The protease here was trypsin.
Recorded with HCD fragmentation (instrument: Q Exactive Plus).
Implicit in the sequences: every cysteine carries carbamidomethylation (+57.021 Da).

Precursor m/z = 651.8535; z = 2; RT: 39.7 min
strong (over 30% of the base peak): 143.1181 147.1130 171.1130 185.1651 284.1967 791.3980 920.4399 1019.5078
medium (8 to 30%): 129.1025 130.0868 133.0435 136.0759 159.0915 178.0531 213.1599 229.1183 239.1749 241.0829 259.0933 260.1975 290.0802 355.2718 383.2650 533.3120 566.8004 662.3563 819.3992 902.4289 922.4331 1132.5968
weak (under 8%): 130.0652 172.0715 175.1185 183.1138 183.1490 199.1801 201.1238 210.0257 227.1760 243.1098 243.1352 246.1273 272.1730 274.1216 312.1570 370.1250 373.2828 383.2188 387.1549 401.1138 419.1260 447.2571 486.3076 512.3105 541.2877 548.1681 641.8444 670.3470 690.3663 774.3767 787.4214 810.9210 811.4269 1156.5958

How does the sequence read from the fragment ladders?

Precursor m/z 651.8535 at 2+ works out to 1301.692 Da neutral mass.

y ions in order from the C-terminus, measured from water plus a proton (19.018):
y1 147.1130: +128.0952 = K
y2 260.1975: +113.0845 = L/I
y3 373.2828: +113.0853 = L/I
y4 533.3120: +160.0292 = C(+57.02)
y5 662.3563: +129.0443 = E
y6 791.3980: +129.0417 = E
y7 920.4399: +129.0419 = E
y8 1019.5078: +99.0679 = V
y9 1132.5968: +113.0890 = L/I
From: last y ion; to: whole peptide (MH+); difference: 170.10 = a mass that would fit A + V, or G + L/I

With a proton (1.007) as the starting point, the b ladder from the N-terminus reads:
b2 171.1130: +170.1057 = a mass that would fit A + V, or G + L/I
b3 284.1967: +113.0837 = L/I
b4 383.2650: +99.0683 = V
b5 512.3105: +129.0455 = E
b(n) 1156.5958: +644.2853 = a gap (residues unknown)
The gap from the last b ion to the whole peptide (MH+, less water) is 128.09, which corresponds to K

Reading, N- to C-terminus: [170.1057]LVEEECLLK (unresolved stretches are given as masses). L = Leu or Ile.

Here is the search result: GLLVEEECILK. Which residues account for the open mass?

GL accounts for the 170.1057 gap (calc. 170.106).
The whole peptide comes to 1301.690 Da, against 1301.692 measured.

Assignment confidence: 0.99
Ion assignments: 147.1130 y1; 260.1975 y2; 373.2828 y3; 533.3120 y4; 662.3563 y5; 791.3980 y6; 920.4399 y7; 1019.5078 y8; 1132.5968 y9; 566.8004 y9^2+; 171.1130 b2; 284.1967 b3; 383.2650 b4; 512.3105 b5; 1156.5958 b10; 129.1025 y1-H2O; 130.0868 y1-NH3; 355.2718 y3-H2O; 774.3767 y6-NH3; 902.4289 y7-H2O; 143.1181 a2; 185.1651 internal-LV-CO; 199.1801 internal-LL-CO; 201.1238 internal-VE-CO; 213.1599 internal-LV; 227.1760 internal-LL; 229.1183 internal-VE; 241.0829 internal-EE-H2O; 246.1273 internal-CI-CO; 259.0933 internal-EE; 274.1216 internal-CI; 290.0802 internal-EC; 401.1138 internal-EEC-H2O; 419.1260 internal-EEC; 548.1681 internal-EEEC; 133.0435 C(cam) immonium